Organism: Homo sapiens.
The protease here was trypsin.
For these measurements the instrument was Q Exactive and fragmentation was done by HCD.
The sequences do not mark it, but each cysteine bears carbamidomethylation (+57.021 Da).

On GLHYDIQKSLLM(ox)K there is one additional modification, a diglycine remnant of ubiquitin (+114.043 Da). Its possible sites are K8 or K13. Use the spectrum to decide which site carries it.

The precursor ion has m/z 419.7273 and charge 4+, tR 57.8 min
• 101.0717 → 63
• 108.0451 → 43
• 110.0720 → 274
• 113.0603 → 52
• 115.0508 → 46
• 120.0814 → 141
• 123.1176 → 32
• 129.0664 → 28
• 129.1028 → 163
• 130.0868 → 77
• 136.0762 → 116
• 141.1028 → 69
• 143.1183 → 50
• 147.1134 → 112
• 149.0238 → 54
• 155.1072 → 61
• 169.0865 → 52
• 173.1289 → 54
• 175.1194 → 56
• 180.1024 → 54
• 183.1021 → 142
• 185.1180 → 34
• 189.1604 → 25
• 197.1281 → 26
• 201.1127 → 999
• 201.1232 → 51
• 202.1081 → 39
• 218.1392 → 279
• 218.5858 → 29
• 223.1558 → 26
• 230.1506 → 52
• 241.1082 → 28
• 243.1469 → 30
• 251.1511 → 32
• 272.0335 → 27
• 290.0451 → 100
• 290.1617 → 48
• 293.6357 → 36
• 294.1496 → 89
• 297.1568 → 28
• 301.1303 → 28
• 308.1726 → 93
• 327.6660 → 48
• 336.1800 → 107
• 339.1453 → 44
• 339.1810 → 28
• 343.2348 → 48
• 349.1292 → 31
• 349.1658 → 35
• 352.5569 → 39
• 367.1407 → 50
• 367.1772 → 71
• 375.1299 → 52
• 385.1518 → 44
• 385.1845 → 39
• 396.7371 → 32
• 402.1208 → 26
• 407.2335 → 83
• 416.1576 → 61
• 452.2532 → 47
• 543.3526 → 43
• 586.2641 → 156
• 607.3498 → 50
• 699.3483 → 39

The modification is placed on K8, which gives GLHYDIQK(gg)SLLM(ox)K. Checked against y1 at 147.1134, y2 at 294.1496 and y3 at 407.2335: K8 fits, no fit for K13.

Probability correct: 99%
Annotated peaks: imm(Q) 101.0717, imm(H) 110.0720, y1-H2O 129.1028, y1-NH3 130.0868, imm(Y) 136.0762, a2 143.1183, y1 147.1134, y2-CH4SO 230.1506, b3-H2O 290.1617, b5^2+ 293.6357, y2 294.1496, b3 308.1726, y3-CH4SO 343.2348, y3 407.2335, internal-HYD 416.1576, y5-CH4SO 543.3526, b5 586.2641, y5 607.3498, b6 699.3483